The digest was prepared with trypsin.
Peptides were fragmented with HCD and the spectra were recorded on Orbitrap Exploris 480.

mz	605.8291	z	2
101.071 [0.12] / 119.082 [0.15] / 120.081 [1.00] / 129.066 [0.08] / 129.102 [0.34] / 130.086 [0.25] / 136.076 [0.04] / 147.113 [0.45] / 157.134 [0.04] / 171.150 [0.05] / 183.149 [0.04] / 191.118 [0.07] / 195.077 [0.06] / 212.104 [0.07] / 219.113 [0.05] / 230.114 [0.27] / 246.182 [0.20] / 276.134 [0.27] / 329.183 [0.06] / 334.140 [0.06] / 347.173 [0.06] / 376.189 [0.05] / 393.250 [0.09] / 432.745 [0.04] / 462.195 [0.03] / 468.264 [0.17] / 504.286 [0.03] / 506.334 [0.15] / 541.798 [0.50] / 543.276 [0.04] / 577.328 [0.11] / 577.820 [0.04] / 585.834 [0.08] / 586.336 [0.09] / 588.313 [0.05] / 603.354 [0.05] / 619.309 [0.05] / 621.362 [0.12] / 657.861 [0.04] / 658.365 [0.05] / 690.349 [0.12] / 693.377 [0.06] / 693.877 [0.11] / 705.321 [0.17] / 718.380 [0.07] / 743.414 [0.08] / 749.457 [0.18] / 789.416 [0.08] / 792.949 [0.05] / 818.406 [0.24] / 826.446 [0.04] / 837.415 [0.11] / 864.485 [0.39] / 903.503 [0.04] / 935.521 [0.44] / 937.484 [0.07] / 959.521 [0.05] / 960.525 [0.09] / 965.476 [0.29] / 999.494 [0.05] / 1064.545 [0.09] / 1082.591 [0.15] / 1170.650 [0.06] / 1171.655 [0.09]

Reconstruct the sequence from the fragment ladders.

A precursor at m/z 605.8291 with charge 2+ means a neutral mass of 1209.644 Da.

y ions, from the C-terminus, starting at water plus a proton (19.018):
y1 147.113: +128.095 = K
y2 246.182: +99.069 = V
y3 393.250: +147.068 = F
y4 506.334: +113.084 = L/I
y5 621.362: +115.028 = D
y6 749.457: +128.095 = K
y7 864.485: +115.028 = D
y8 935.521: +71.036 = A
y9 1082.591: +147.070 = F
Gap between the last y ion and the whole peptide (MH+): 128.06 = possibly Q, or A + G (order not shown)

b ladder, read from the N-terminal end, beginning with a proton (1.007):
b(n) 129.066: +128.059 = possibly Q, or A + G (order not shown)
b(n) 276.134: +147.068 = F
b(n) 347.173: +71.039 = A
b(n) 462.195: +115.022 = D
b(n) 705.321: +243.126 = possibly D + K, or R + S (order not shown)
b(n) 818.406: +113.085 = L/I
b(n) 965.476: +147.070 = F
b(n) 1064.545: +99.069 = V
From the last b ion up to MH+ less water: 128.10 = K

These singly charged ions give only part of the sequence: (128.059 Da)FADKDLFVK. L is written for L/I.

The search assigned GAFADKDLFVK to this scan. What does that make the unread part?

Gap 128.059 -> GA (128.059)
Its calculated mass is 1209.639 Da, and the precursor gives 1209.644.

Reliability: almost certain, 99%
Annotated peaks: 147.11: y1; 246.18: y2; 393.25: y3; 506.33: y4; 621.36: y5; 749.46: y6; 864.49: y7; 432.75: y7^2; 935.52: y8; 468.26: y8^2; 1082.59: y9; 541.80: y9^2; 129.07: b2; 276.13: b3; 347.17: b4; 462.20: b5; 705.32: b7; 818.41: b8; 965.48: b9; 1064.55: b10; 129.10: y1-H2O; 130.09: y1-NH3; 603.35: y5-H2O; 101.07: a2; 937.48: a9; 191.12: int(AF-CO); 219.11: int(AF); 334.14: int(FAD); 376.19: int(DLF); 504.29: int(KDLF); 120.08: immonium F